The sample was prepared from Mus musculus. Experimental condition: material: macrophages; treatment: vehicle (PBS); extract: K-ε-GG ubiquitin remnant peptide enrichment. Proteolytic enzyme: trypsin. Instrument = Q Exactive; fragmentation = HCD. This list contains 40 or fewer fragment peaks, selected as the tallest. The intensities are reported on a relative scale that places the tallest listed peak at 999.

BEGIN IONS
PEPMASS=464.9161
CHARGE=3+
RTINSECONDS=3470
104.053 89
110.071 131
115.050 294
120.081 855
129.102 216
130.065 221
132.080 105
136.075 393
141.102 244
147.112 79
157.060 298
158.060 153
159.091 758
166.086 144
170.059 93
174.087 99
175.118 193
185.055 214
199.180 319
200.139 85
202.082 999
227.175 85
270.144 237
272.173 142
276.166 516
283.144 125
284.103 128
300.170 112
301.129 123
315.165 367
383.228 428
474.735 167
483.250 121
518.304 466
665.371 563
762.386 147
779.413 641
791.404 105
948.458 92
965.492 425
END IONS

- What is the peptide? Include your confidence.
  SNLIWNFK(gg)TR (99%)

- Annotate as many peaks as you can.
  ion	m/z
b2+	202.082
F immonium	120.081
W immonium	159.091
y5+	779.413
y4+	665.371
y2+	276.166
y3+	518.304
y6+	965.492
b3+	315.165
internal-LI-CO	199.180
b2-NH3+	185.055
y1+	175.118
y6-NH3++	474.735
y5-NH3+	762.386
internal-IW-CO	272.173
internal-WN	301.129
y6++	483.250
internal-IW	300.170
a2+	174.087
y6-NH3+	948.458
internal-LI	227.175

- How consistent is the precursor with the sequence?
  We calculate m/z 464.9176, so the error is -3.2 ppm.

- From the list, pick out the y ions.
  y1, y2, y3, y4, y5 and y6.

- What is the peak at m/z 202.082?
  Ion: b2+. m/z: 202.082. Corresponds to the first 2 residues (SN), charge 1+.

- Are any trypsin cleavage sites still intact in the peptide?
  None present.